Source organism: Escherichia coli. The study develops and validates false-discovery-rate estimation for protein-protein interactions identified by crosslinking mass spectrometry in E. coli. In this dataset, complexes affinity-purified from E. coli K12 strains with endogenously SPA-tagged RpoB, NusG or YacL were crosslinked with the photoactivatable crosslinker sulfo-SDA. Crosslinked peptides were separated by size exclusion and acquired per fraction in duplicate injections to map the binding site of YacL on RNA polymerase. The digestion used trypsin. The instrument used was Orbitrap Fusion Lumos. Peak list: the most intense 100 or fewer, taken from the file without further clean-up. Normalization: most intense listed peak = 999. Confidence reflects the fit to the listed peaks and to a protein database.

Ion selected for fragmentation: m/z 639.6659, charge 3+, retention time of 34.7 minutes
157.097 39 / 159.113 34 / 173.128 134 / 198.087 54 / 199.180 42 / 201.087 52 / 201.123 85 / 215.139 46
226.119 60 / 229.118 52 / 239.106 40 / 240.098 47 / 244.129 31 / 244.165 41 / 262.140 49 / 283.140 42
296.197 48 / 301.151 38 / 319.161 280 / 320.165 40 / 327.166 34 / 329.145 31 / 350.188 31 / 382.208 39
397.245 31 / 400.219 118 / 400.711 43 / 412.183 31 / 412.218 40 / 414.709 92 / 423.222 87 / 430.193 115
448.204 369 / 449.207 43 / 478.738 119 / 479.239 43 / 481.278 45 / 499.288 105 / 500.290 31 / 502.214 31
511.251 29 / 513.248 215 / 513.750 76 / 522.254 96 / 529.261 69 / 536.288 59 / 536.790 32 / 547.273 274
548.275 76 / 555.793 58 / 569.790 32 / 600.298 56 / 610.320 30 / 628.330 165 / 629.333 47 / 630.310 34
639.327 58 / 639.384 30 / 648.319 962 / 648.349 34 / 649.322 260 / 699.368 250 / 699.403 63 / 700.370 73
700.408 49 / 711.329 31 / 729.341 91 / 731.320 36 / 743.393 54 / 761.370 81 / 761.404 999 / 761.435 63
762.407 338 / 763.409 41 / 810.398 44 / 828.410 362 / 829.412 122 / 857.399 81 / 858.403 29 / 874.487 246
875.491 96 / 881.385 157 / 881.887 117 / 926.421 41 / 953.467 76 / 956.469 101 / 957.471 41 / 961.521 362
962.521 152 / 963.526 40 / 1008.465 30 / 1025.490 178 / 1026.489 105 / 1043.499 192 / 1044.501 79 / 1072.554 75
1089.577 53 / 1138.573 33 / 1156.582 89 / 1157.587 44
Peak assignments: [(157.097, "b2"), (173.128, "internal SL-CO"), (201.087, "internal EA"), (201.123, "internal SL"), (215.139, "internal IT"), (229.118, "internal VE"), (244.129, "a3"), (262.140, "y2"), (301.151, "y3-H2O"), (319.161, "y3"), (320.165, "y3 iso1"), (329.145, "internal AEQ"), (350.188, "b7^2"), (382.208, "b4-H2O"), (400.219, "b4"), (414.709, "b8^2"), (430.193, "y4-H2O"), (448.204, "y4"), (449.207, "y4 iso1"), (478.738, "b9^2"), (479.239, "b9^2 iso1"), (481.278, "b5-H2O"), (499.288, "b5"), (500.290, "b5 iso1"), (513.248, "b10-H2O^2"), (513.750, "b10-H2O^2 iso1"), (522.254, "b10^2"), (529.261, "y5-H2O"), (536.288, "y10-H2O^2"), (536.790, "y10-H2O^2 iso1"), (547.273, "y5"), (548.275, "y5 iso1"), (569.790, "b11-H2O^2"), (610.320, "b6-H2O"), (628.330, "b6"), (629.333, "b6 iso1"), (630.310, "y6-H2O"), (648.319, "y6"), (649.322, "y6 iso1"), (699.368, "b7"), (700.370, "b7 iso1"), (743.393, "y7-H2O"), (761.404, "y7"), (762.407, "y7 iso1"), (763.409, "y7 iso2"), (810.398, "b8-H2O"), (828.410, "b8"), (829.412, "b8 iso1"), (874.487, "y8"), (875.491, "y8 iso1"), (956.469, "b9"), (957.471, "b9 iso1"), (961.521, "y9"), (962.521, "y9 iso1"), (963.526, "y9 iso2"), (1025.490, "b10-H2O"), (1026.489, "b10-H2O iso1"), (1043.499, "b10"), (1044.501, "b10 iso1"), (1072.554, "y10-NH3"), (1089.577, "y10"), (1138.573, "b11-H2O"), (1156.582, "b11"), (1157.587, "b11 iso1")]
Hits:
1. VGDKVEAEQSLITVEGDK - secure, 99%
Mass error: +1.1 ppm | Matched intensity: 82% | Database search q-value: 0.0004 | Protein match: Dihydrolipoyllysine-residue acetyltransferase component of pyruvate dehydrogenase complex (aceF, P06959) | Organism: Escherichia coli | Order not fixed by the main ion series: V1-G2, D3-K4, D17-K18